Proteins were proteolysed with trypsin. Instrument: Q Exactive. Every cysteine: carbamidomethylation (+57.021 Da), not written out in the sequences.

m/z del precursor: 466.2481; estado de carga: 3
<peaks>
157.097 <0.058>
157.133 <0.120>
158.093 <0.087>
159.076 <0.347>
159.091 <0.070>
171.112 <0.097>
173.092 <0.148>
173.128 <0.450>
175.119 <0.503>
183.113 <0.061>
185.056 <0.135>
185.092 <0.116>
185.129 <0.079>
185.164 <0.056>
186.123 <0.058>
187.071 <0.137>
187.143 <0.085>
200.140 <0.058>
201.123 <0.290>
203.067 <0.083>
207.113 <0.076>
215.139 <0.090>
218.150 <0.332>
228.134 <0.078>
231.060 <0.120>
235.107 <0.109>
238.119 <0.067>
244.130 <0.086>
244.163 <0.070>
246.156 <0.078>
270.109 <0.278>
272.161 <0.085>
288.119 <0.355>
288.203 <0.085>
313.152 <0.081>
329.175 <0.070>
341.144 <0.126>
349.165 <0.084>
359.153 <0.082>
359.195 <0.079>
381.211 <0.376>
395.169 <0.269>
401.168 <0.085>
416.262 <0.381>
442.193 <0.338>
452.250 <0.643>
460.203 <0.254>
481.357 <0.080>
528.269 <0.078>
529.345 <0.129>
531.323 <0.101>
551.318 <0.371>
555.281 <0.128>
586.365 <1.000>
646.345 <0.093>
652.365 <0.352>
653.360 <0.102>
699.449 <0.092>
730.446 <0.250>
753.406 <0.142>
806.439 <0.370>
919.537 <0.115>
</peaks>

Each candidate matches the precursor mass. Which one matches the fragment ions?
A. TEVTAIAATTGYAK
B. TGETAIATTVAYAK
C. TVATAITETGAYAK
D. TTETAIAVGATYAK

Option B, TGETAIATTVAYAK. How many b and y ions does each candidate match? 2 for A, 9 for B, 5 for C and 2 for D.

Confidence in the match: almost certain
Labelled peaks: 157.133: internal AI-CO, 159.076: b(2), 171.112: internal VA, 173.092: internal TA, 185.129: internal AI, 187.071: internal GE, 200.140: y(2)-H2O, 201.123: y(2)-NH3, 207.113: internal AY-CO, 218.150: y(2), 235.107: internal AY, 270.109: b(3)-H2O, 272.161: internal TVA, 288.119: b(3), 359.153: internal GETA, 381.211: y(3), 442.193: b(5)-H2O, 452.250: y(4), 460.203: b(5), 551.318: y(5), 555.281: b(6)-H2O, 652.365: y(6), 753.406: y(7), 806.439: y(8)-H2O